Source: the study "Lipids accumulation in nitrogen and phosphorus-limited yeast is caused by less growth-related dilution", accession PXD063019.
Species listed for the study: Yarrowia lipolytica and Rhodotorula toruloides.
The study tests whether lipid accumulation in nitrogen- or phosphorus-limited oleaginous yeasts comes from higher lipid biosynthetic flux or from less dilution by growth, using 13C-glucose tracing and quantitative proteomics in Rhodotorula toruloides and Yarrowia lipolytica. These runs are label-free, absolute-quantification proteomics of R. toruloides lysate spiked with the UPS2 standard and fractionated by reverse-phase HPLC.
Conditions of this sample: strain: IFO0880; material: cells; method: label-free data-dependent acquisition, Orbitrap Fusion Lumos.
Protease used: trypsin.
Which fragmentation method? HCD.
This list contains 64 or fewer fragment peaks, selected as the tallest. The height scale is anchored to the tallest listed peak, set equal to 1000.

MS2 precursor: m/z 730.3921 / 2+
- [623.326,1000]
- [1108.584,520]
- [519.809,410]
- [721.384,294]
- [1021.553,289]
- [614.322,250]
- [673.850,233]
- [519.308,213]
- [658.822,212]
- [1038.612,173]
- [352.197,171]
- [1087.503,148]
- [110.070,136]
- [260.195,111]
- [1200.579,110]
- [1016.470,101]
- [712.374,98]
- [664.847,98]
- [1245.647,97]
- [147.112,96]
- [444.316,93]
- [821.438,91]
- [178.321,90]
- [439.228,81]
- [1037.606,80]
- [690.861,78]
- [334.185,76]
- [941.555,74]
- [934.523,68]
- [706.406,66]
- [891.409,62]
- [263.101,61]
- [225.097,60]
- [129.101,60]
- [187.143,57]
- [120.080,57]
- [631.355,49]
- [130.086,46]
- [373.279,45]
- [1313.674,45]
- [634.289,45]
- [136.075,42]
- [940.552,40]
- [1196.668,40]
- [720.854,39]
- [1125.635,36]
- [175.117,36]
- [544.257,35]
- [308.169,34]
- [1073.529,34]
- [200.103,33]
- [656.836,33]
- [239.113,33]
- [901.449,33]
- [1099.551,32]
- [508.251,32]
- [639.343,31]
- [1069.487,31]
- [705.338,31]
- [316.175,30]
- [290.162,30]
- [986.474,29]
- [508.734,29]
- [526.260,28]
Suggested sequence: LTHSSLDFDALLK - 99%
Molecular formula: C66H106N16O21
Theoretical neutral mass: 1458.7718 Da
Precursor mass error: -1.5 ppm
Intensity explained: 70%
Backbone bonds with an ion: 12 of 12
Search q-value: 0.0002
Precursor neutral mass: 1458.770 Da
Peak assignments: 110.070 imm H; 120.080 imm F; 129.101 y1-H2O; 130.086 y1-NH3; 147.112 y1; 187.143 a2; 225.097 int. HS; 239.113 int. TH; 260.195 y2; 263.101 int. DF; 334.185 b3-H2O; 352.197 b3; 373.279 y3; 439.228 b4; 444.316 y4; 508.251 b5-H2O; 508.734 b9²⁺; 526.260 b5; 544.257 b10²⁺; 614.322 y11-H2O²⁺; 623.326 y11²⁺; 639.343 b6; 664.847 y12-H2O²⁺; 673.850 y12²⁺; 706.406 y6; 721.384 precursor-H2O²⁺; 821.438 y7; 901.449 b8; 934.523 y8; 1016.470 b9; 1021.553 y9; 1069.487 b10-H2O; 1087.503 b10; 1108.584 y10; 1200.579 b11; 1245.647 y11; 1313.674 b12